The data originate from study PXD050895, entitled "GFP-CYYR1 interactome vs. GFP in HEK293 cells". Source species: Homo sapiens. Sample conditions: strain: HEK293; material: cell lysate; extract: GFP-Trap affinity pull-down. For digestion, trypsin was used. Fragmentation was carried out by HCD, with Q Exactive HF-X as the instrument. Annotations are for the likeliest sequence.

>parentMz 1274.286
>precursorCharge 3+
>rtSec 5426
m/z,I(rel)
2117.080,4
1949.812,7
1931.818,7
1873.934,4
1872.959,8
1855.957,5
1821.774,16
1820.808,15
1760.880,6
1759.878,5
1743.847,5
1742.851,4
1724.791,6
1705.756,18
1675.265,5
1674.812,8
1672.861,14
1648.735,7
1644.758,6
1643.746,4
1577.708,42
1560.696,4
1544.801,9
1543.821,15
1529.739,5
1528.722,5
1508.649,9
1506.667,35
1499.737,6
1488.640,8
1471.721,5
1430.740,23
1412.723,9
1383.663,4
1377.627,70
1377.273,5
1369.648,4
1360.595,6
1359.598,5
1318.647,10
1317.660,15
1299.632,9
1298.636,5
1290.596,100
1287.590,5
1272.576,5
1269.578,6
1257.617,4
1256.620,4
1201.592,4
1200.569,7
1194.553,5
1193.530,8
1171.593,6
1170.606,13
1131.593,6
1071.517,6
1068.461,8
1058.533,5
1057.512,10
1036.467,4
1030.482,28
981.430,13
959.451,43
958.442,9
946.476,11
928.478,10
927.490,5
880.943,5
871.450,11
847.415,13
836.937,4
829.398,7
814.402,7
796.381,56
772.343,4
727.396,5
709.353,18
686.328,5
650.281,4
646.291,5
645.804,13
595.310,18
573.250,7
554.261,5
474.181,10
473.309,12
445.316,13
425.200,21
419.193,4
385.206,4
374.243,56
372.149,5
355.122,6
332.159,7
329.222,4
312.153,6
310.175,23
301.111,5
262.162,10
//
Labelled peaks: 301.111 is int. QDG, 310.175 is y2, 332.159 is int. PYA, 372.149 is int. QDGA, 374.243 is b3, 385.206 is int. LVGD, 419.193 is int. SPYA, 425.200 is y3, 445.316 is a4, 473.309 is b4, 595.310 is y5, 645.804 is y11 2+, 709.353 is y6, 796.381 is y7, 829.398 is b8-H2O, 836.937 is b16 2+, 847.415 is b8, 871.450 is b17-H2O 2+, 928.478 is b9-H2O, 946.476 is b9, 959.451 is y8, 1030.482 is y9, 1058.533 is b20 2+, 1131.593 is b11, 1170.606 is b12-H2O, 1171.593 is b12-NH3, 1193.530 is y10, 1257.617 is b25-NH3 2+, 1272.576 is y11-H2O, 1290.596 is y11, 1299.632 is b13-H2O, 1317.660 is b13, 1359.598 is y12-H2O, 1360.595 is y12-NH3, 1377.627 is y12, 1412.723 is b14-H2O, 1430.740 is b14, 1488.640 is y13-H2O, 1506.667 is y13, 1543.821 is b15, 1560.696 is y14-NH3, 1577.708 is y14, 1648.735 is y15, 1672.861 is b16, 1705.756 is y16, 1742.851 is b17-NH3, 1743.847 is b17-NH3 13C, 1759.878 is b17, 1760.880 is b17 13C, 1820.808 is y17, 1855.957 is b18-NH3, 1872.959 is b18, 1931.818 is y18-NH3
Peptide call: FLLVGDSDVGKGEILESLQDGAAESPYAYSNGIDYK, 0.99
Mods: none
Share of listed intensity explained: 74%
Taxon: Homo sapiens
Residues whose order the peaks leave open: F1-L3, G5-D8, G10-K11, G12-E13, G32-I33, Y35-K36